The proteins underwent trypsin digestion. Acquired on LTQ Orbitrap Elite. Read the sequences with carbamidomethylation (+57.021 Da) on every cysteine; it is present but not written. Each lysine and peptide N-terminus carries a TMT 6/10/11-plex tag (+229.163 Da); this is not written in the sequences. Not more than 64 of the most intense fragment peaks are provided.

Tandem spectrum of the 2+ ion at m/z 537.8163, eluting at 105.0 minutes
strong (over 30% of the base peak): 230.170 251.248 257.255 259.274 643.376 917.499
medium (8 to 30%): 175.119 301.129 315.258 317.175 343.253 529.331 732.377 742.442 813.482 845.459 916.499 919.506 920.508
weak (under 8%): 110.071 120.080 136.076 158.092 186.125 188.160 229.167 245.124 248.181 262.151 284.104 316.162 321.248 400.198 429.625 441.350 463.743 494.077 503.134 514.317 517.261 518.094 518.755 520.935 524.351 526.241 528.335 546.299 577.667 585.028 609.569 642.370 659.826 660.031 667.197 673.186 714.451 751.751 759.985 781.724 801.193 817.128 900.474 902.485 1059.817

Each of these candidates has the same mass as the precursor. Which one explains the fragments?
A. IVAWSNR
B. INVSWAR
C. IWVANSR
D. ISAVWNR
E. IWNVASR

Option E, IWNVASR. b and y ions with a match: 3 for A, 3 for B, 7 for C, 3 for D and 9 for E.

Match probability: 0.98
Peak labels:
ion	m/z
y1-NH3	158.092
y1	175.119
cleaved tag	230.170
y2-NH3	245.124
y2	262.151
a1	315.258
y3-NH3	316.162
b1	343.253
int WNV	400.198
b2	529.331
y5	546.299
b3	643.376
a4	714.451
y6	732.377
b4	742.442
b5	813.482